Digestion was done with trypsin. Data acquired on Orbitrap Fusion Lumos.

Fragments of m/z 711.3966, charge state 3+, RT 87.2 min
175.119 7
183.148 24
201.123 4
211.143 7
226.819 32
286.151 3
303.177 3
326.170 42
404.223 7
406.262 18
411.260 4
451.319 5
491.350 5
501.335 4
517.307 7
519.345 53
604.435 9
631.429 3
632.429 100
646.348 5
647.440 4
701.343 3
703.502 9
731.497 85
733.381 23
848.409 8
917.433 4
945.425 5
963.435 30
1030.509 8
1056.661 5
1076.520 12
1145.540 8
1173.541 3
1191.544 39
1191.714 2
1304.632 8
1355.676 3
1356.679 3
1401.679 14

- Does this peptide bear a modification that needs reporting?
  Yes, it bears a TMTpro tag on the N-terminus and formylation on S9.

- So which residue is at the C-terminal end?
  Arginine (R)

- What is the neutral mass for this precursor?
  2131.168 Da [(m/z − 1.00728) × 3].

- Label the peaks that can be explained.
  - y1, 175.119
- int. PI-28, 183.148
- int. PI, 211.143
- y2-17, 286.151
- y2, 303.177
- int. PID, 326.170
- y3, 404.223
- b1, 406.262
- a2, 491.350
- b2-18, 501.335
- y4, 517.307
- b2, 519.345
- a3, 604.435
- b3, 632.429
- y5, 646.348
- y12^2+, 701.343
- a4, 703.502
- b4, 731.497
- y6, 733.381
- y7, 848.409
- y8-18, 945.425
- y8, 963.435
- b7, 1056.661
- y9, 1076.520
- y10-18, 1173.541
- y10, 1191.544
- y11, 1304.632
- y12, 1401.679

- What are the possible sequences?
  * [+304.2071]-TILVPIDIS[+27.9949]DSELTQR | 90%

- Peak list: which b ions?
  b1, b2, b3, b4 and b7.

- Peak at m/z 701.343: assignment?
  Peak m/z 701.343 -> y12^2+: the last 12 residues (PIDISDSELTQR), charge 2+.

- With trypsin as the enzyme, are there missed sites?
  No missed cleavages.